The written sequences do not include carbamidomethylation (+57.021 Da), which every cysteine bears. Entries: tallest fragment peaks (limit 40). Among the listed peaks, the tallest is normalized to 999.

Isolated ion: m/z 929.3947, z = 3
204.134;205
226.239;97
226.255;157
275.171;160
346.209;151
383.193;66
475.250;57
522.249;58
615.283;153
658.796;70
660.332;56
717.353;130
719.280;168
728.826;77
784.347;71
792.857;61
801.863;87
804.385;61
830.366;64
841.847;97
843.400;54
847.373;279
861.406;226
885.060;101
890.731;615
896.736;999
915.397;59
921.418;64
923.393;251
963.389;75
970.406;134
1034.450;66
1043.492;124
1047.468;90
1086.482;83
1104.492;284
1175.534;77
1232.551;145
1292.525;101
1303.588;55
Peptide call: KGSCGNDKPVGESS(ph)AGAGGEGSGGGAEAAGK (weak, 60%) / KGSCGNDKPVGES(ph)SAGAGGEGSGGGAEAAGK (very weak, 35%)
The peaks do not settle the modification site.
Peak assignments for the leading candidate:
204.134;205 (y2)
226.239;97 (unassigned)
226.255;157 (unassigned)
275.171;160 (y3)
346.209;151 (y4)
383.193;66 (internal PVGE)
475.250;57 (y5)
522.249;58 (b10^2)
615.283;153 (b12^2)
658.796;70 (b13^2)
660.332;56 (y8)
717.353;130 (y9)
719.280;168 (b7)
728.826;77 (b15-H3PO4^2)
784.347;71 (unassigned)
792.857;61 (b17-H3PO4^2)
801.863;87 (unassigned)
804.385;61 (y10)
830.366;64 (unassigned)
841.847;97 (b17^2)
843.400;54 (y11-H2O)
847.373;279 (b8)
861.406;226 (y11)
885.060;101 (unassigned)
890.731;615 (unassigned)
896.736;999 (precursor-H3PO4^3)
915.397;59 (unassigned)
921.418;64 (y23-H3PO4^2)
923.393;251 (precursor-H2O^3)
963.389;75 (b20^2)
970.406;134 (y23^2)
1034.450;66 (y24^2)
1043.492;124 (b10)
1047.468;90 (y13)
1086.482;83 (y14-H2O)
1104.492;284 (y14)
1175.534;77 (y15)
1232.551;145 (y16)
1292.525;101 (y29-NH3^2)
1303.588;55 (y17)

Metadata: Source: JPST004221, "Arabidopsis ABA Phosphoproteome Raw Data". The sample was prepared from Arabidopsis thaliana. The sample: strain: Col-0; genotype: wild type; material: shoot; treatment: abscisic acid (ABA); dose: 50 µM; time: 90 min; extract: phosphopeptide enrichment (HAMMOC). The peptides result from digestion with trypsin. MS instrument: Q Exactive | fragmentation: HCD.